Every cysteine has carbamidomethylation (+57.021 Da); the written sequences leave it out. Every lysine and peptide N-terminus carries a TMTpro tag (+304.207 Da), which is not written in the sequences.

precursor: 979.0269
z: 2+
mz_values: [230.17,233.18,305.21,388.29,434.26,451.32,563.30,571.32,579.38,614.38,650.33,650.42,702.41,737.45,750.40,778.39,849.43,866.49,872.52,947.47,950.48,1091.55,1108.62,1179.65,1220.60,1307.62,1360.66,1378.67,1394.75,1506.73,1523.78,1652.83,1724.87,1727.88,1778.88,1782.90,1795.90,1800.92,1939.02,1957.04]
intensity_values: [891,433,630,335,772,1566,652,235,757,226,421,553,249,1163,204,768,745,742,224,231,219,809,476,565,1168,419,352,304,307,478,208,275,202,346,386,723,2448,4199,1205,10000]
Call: HEAIETDTAAYK
Chance of being right: 0.90
Mods: only the fixed ones
Formula: C74[13C]14H139N17[15N]4O28
Precursor error: -2.9 ppm
Backbone bonds with an ion: 3 of 11
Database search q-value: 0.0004
Measured neutral mass: 1956.039 Da
Order not shown by the fragments: H1-E2, A3-A10
Ion assignments: 305.21 -> intact tag; 451.32 -> y1; 571.32 -> b2; 614.38 -> y2; 1506.73 -> b11

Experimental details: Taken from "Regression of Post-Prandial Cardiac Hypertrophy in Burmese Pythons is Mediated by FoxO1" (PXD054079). The sample under study is from Python bivittatus. The sample: material: heart ventricle tissue; mixed: pooled feeding timepoints (TMT multiplex). The proteins were cleaved with trypsin. Spectrometer: Q Exactive HF-X. The peak lists were processed by MaxQuant, which moves fragments of known charge to their 1+ m/z.